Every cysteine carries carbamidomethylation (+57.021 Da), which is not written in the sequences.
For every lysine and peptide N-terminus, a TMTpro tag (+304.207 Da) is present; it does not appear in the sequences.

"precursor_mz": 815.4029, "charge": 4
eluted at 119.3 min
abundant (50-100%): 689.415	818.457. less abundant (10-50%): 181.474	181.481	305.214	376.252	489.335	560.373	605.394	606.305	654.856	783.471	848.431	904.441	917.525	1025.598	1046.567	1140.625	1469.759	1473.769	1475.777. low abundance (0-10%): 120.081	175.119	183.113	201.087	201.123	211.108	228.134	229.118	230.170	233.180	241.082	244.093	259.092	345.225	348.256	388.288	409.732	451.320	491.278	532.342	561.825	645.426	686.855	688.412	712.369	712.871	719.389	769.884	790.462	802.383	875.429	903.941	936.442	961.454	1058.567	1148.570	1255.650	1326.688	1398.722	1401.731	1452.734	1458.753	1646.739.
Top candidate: ALAEEVEVQDGPNDDGEMFM[+15.9949]RPGK - 50%; alternatively ALAEEVEVQDGPNDDGEM[+15.9949]FMRPGK - 40%
From protein: Cytochrome c1, heme protein, mitochondrial (Cyc1, Q9D0M3)
Position in protein: 147-170
Species: Mus musculus
Observed mass: 3257.582 Da
Assigned peaks (top candidate): 451.320 is y1 +K | 605.394 is y3 +PG | 686.855 is y9++ | 376.252 is b1 +A | 489.335 is b2 +L | 560.373 is b3 +A | 689.415 is b4 +E | 818.457 is b5 +E | 917.525 is b6 +V | 1046.567 is b7 +E | 654.856 is y9-CH4SO++ | 348.256 is a1 | 790.462 is a5 | 201.087 is int AE | 201.123 is int EV-CO | 211.108 is int EV-H2O | 228.134 is int VQ | 229.118 is int EV | 241.082 is int EE-H2O | 244.093 is int QD | 259.092 is int EE | 120.081 is immonium F | 305.214 is whole tag

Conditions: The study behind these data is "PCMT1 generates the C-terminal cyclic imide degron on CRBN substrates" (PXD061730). The study's record names Homo sapiens and Mus musculus. Conditions of this sample: run type: fraction series; material: hippocampus; tmt channels: wild type and Crbn knockout mice (4 each); fraction: 14. For digestion, trypsin was used. Acquisition details: instrument Orbitrap Eclipse, fragmentation HCD.